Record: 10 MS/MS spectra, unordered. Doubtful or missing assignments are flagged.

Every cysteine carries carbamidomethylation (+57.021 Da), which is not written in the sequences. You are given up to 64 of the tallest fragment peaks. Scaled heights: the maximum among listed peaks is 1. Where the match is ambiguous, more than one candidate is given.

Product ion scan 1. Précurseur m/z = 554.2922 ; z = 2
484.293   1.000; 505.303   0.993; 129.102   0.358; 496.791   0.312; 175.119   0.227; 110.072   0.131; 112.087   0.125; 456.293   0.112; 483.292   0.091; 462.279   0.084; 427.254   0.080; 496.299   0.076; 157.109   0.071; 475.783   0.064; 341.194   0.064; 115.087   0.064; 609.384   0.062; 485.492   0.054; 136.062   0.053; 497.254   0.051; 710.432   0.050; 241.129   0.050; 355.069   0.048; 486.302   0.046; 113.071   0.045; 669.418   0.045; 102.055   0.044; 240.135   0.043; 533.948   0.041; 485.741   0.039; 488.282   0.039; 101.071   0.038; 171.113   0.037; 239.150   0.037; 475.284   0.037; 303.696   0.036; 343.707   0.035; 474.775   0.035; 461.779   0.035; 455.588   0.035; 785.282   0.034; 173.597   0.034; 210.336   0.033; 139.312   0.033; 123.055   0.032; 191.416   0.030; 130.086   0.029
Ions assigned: nothing assigned
Top hit: unassigned

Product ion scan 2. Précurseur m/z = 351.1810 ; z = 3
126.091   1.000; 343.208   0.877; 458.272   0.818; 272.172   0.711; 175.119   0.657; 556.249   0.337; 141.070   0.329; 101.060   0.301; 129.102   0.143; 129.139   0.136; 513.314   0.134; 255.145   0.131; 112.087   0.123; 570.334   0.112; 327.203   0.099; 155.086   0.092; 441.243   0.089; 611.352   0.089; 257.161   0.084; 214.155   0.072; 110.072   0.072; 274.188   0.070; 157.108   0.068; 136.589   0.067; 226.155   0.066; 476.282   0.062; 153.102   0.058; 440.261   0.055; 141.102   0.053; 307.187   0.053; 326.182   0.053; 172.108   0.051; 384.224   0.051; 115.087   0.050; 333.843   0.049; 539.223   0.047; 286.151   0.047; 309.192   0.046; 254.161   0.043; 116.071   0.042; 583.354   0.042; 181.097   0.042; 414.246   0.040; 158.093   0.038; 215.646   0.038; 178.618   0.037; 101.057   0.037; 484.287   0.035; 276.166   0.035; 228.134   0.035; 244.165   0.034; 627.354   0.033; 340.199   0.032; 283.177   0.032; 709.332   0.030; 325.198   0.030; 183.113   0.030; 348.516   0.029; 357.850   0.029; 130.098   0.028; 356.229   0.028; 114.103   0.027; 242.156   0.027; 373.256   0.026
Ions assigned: nothing assigned
Top hit: none found

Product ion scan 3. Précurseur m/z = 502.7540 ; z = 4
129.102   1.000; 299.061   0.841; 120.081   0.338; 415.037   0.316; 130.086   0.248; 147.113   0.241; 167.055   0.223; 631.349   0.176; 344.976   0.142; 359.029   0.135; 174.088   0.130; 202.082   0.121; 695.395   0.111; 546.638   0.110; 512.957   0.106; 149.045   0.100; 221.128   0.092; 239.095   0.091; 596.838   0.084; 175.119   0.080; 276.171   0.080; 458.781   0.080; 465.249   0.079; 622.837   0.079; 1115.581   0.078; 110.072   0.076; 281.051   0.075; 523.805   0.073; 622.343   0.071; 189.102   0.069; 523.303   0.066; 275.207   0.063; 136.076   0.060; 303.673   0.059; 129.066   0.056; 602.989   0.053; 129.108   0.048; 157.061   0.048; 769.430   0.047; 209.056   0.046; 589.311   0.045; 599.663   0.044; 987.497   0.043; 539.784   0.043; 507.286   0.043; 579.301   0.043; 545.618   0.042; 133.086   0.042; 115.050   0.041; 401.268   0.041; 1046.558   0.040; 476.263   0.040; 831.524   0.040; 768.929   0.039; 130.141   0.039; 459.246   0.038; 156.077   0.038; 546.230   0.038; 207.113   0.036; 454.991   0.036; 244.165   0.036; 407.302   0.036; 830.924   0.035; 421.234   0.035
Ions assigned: nothing assigned
Top hit: unidentified

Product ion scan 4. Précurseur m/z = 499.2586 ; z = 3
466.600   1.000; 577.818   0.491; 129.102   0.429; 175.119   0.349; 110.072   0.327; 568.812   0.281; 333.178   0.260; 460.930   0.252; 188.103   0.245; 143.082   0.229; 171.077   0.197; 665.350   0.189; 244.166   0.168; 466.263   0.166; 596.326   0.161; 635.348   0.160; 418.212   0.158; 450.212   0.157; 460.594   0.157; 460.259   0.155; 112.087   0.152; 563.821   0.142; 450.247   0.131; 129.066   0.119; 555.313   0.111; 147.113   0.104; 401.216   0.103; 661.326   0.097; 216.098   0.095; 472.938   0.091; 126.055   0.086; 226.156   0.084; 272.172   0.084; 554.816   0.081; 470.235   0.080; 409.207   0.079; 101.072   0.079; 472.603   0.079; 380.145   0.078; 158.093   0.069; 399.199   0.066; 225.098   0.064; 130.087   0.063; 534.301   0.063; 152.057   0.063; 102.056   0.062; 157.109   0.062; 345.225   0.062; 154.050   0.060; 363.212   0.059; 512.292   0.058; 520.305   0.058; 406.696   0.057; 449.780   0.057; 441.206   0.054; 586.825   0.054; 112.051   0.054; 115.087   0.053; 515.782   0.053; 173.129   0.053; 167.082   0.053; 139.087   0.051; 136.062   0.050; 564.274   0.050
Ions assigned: nothing assigned
Top hit: no reliable match

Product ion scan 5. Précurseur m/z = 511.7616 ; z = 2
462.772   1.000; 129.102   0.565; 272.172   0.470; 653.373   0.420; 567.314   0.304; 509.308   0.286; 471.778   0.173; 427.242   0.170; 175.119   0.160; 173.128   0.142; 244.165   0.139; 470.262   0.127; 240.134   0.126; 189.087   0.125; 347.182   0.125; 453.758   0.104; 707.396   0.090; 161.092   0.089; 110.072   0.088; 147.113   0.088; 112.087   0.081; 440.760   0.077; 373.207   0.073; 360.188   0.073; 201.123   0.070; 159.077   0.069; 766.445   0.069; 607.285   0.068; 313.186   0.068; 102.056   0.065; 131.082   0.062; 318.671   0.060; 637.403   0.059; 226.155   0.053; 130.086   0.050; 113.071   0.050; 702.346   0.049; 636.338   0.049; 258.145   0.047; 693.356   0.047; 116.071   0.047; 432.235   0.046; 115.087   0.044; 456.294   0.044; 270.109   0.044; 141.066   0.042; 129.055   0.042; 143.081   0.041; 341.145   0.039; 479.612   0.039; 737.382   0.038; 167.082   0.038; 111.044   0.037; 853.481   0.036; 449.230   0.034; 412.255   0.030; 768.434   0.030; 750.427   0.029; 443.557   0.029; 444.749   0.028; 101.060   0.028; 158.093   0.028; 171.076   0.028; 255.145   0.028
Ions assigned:
147.11  y1 +K
244.17  y2 +P
129.10  y1-H2O
130.09  y1-NH3
226.16  y2-H2O
313.19  y3-H3PO4
768.43  y8-H3PO4
462.77  p-H3PO4++
112.09  Imm-R-NH3
Top hit: RKAGQAS(+79.97)PK
Reliability: 0.95
Theoretical neutral mass: 1021.5070 Da
Cleavages seen: 2 of 8

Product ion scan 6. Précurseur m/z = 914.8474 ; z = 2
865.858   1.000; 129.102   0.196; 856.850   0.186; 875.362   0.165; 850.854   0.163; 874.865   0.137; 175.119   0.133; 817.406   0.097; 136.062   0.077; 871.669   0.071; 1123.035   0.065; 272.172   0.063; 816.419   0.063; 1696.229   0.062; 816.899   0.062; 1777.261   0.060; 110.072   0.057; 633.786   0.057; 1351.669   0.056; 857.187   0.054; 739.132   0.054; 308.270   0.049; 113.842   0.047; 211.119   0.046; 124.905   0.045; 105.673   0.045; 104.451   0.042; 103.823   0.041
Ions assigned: nothing assigned
Top hit: none found

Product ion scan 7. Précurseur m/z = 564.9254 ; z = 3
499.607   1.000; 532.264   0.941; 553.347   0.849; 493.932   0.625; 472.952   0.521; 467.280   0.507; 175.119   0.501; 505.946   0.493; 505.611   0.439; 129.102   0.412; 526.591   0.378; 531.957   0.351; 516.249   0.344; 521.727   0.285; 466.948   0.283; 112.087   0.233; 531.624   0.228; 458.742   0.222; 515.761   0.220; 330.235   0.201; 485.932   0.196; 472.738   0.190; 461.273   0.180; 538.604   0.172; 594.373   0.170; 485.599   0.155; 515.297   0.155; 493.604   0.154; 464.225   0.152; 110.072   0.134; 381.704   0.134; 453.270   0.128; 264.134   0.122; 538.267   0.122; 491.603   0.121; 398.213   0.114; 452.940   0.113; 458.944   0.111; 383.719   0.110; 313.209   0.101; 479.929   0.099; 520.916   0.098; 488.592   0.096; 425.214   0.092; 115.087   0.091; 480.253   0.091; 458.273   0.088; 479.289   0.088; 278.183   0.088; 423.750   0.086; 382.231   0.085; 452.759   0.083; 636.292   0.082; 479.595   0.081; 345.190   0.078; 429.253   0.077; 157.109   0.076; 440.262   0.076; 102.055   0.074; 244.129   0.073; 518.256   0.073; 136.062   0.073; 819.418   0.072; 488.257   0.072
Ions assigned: nothing assigned
Top hit: unassigned

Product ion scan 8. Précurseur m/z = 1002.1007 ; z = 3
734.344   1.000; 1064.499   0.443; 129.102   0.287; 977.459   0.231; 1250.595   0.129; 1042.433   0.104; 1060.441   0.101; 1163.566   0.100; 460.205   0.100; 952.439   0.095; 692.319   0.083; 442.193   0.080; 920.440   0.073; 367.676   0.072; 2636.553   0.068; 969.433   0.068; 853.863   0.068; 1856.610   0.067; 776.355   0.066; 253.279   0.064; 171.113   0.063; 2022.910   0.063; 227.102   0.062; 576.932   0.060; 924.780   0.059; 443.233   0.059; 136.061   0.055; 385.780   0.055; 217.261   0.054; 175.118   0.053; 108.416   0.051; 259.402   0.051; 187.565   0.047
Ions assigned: nothing assigned
Top hit: no reliable match

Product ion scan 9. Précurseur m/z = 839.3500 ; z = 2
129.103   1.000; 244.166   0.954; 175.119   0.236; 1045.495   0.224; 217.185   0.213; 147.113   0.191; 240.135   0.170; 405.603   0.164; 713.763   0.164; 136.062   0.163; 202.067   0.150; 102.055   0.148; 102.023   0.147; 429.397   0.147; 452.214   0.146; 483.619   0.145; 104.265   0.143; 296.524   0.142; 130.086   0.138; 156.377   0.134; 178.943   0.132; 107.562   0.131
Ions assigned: nothing assigned
Top hit: unknown

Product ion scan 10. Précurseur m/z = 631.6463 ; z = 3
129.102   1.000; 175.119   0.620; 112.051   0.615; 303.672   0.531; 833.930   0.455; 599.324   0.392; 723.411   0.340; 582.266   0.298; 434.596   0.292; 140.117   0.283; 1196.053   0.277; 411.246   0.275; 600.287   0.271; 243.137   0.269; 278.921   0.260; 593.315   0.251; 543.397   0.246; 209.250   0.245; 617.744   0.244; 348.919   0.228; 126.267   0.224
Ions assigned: nothing assigned
Top hit: not identified

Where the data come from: This sample is of Homo sapiens origin. Measured on Q Exactive HF.